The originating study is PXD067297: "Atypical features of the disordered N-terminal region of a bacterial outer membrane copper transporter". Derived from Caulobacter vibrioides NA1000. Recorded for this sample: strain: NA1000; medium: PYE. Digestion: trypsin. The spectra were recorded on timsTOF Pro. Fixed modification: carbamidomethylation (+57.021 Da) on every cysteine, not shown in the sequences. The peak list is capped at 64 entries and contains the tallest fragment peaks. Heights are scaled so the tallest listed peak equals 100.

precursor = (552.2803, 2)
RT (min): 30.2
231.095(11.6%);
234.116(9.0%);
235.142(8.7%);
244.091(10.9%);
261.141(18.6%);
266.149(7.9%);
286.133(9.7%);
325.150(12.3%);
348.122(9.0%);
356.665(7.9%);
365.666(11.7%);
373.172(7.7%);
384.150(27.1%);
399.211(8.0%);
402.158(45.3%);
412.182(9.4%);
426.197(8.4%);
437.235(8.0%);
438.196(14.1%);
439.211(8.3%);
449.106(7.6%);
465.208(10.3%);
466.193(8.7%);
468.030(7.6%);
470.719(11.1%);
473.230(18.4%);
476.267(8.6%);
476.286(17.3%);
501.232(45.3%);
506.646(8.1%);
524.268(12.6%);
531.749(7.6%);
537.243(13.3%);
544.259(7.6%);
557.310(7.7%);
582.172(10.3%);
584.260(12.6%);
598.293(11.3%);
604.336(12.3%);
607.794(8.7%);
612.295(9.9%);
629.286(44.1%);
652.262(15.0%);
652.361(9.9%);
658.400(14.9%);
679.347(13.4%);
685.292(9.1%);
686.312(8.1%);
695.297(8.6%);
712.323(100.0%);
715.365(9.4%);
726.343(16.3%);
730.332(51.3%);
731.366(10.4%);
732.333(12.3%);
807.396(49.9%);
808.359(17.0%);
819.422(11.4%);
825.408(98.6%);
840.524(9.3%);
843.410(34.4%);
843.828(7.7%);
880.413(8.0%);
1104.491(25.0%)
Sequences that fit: {"SAQDVQTIIE": "very high"}
Modified residues: none
Formula: C46H78N12O19
Precursor mass error: -4.1 ppm
Bonds covered: 5 of 9
Protein match: GTPase Era (era, B8H630)
Position in protein: 117-126
Taxon: Caulobacter vibrioides
Observed mass: 1102.546 Da
Termini: one end was not made by the enzyme
Fragment annotation: 712.323: b(7)-H2O, 825.408: b(8)-H2O, 730.332: b(7), 402.158: b(4), 501.232: b(5), 629.286: b(6), 843.410: b(8), 384.150: b(4)-H2O, 261.141: y(2), 473.230: a(5), 244.091: QD internal